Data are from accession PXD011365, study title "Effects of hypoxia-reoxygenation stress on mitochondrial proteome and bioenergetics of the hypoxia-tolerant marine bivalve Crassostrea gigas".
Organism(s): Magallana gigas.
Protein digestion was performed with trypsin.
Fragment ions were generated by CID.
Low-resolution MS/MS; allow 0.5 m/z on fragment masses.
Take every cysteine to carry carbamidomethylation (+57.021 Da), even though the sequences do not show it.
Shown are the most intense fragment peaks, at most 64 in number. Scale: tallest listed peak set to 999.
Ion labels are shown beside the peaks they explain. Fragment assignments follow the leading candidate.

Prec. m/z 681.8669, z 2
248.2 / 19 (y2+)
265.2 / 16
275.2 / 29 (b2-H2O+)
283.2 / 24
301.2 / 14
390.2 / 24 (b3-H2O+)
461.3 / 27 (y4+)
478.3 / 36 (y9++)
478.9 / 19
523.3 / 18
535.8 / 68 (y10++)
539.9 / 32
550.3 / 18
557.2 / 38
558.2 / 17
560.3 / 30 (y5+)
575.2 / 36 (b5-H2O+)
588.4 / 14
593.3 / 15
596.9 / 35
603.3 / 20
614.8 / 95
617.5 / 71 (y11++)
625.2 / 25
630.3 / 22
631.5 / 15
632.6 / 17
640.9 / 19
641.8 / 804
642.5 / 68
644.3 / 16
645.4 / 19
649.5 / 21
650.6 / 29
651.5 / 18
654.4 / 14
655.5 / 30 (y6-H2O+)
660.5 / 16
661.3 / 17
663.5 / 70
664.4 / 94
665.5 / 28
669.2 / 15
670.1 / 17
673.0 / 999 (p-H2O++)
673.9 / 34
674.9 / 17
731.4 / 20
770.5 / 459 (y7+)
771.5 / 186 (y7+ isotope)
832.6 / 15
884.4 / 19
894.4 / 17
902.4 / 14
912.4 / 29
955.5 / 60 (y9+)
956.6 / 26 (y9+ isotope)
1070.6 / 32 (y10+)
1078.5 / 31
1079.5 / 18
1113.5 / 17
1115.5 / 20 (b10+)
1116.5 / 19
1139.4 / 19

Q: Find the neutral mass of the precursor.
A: It comes to 1361.719 Da, via (m/z − 1.00728) × 2.

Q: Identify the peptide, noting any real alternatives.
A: EYDGKPLVNVTK (confidence 99%)

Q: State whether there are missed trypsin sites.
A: Missed sites: 0.

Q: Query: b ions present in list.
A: b10.

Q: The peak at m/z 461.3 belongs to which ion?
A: The peak at m/z 461.3 is y4+: the last 4 residues (NVTK), charge 1+.